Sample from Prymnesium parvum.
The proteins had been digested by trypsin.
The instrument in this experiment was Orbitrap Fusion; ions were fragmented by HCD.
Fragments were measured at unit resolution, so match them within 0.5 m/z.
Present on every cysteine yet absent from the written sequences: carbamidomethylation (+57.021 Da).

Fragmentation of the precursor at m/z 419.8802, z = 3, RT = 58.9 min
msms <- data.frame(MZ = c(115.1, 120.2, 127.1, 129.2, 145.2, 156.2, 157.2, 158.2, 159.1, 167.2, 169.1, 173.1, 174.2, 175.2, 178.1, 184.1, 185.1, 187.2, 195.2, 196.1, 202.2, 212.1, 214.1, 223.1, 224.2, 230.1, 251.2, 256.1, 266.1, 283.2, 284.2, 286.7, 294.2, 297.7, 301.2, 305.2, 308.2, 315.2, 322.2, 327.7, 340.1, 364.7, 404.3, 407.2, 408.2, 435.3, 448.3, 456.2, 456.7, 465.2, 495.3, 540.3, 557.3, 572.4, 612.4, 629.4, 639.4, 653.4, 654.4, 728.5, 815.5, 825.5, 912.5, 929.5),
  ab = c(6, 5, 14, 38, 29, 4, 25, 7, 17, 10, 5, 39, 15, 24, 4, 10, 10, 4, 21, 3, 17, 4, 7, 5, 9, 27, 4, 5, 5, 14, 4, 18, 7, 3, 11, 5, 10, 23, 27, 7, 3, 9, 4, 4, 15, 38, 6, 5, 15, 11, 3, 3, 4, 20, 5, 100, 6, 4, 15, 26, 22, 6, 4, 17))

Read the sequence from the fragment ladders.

At charge 3+, a precursor m/z of 419.8802 gives a neutral mass of 1256.619 Da.

y ladder, read from the C-terminal end, beginning with water plus a proton (19.018):
y1 175.2: +156.2 = R
y2 322.2: +147.0 = F
y3 435.3: +113.1 = L/I
y4 572.4: +137.1 = H
y5 629.4: +57.0 = G
y6 728.5: +99.1 = V
y7 815.5: +87.0 = S
y8 929.5: +114.0 = N
Interval from the last y ion to the full peptide (MH+): 328.1 = an unresolved gap

b ladder, read from the N-terminal end, beginning with a proton (1.007):
b2 173.1: +172.1 = possibly A + T, or D + G
b3 230.1: +57.0 = G

The complement of y 929.5 lies 99.0 from b 230.1: V

Reading, N- to C-terminus: (172.1 Da)GVNSVGHLFR (unresolved stretches are given as masses). Mass does not tell L from I, so L stands for either.

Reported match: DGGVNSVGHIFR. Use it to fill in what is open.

DG accounts for the 172.1 gap (calc. 172.048).
The whole peptide comes to 1256.626 Da, against 1256.619 measured.

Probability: 0.99
Peak assignments: 120.2: Imm-F; 145.2: a2; 157.2: y1-H2O; 173.1: b2; 175.2: y1; 202.2: a3; 212.1: b3-H2O; 230.1: b3; 286.7: y4++; 301.2: a4; 305.2: y2-NH3; 315.2: b7++ or y5++; 322.2: y2; 364.7: y6++; 408.2: y7++; 435.3: y3; 465.2: y8++; 572.4: y4; 629.4: y5; 728.5: y6; 815.5: y7; 912.5: y8-NH3; 929.5: y8